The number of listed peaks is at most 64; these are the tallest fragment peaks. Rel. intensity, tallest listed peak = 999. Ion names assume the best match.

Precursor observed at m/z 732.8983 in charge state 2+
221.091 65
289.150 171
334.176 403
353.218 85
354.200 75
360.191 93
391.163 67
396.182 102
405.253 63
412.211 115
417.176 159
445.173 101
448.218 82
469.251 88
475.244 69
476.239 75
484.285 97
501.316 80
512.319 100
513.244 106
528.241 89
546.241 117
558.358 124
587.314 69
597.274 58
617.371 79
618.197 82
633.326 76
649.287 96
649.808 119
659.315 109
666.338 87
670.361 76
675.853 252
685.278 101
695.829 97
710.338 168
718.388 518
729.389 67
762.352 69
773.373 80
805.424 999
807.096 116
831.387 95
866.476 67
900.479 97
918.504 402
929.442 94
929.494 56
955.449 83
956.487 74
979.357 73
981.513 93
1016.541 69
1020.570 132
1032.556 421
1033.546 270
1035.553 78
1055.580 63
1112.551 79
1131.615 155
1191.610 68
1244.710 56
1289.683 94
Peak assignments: 221.091 b_2, 334.176 b_3, 558.358 y_5, 718.388 y_6, 729.389 b_7-H2O, 805.424 y_7, 918.504 y_8, 1032.556 y_9, 1131.615 y_10, 1244.710 y_11
Best hit: YGLVNISC(+57.02)GQLLK [99%]
Modified residues: carbamidomethylation on C8
Molecular formula: C65H109N17O19S
Mass error: +1.0 ppm
Bonds covered: 7 of 12
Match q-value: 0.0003
Protein match: Adenylate kinase 8 (Ak8, Q32M07)
Residues: 292-304
Observed mass: 1463.782 Da
Residues the ladder does not order: Y1-G2, G9-K13

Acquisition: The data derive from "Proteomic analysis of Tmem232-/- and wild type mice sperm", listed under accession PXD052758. Sampled organism(s): Mus musculus. Proteolysis was carried out with trypsin. Instrument = timsTOF Pro. Where isotope peaks gave a fragment's charge, it was converted to its singly charged m/z.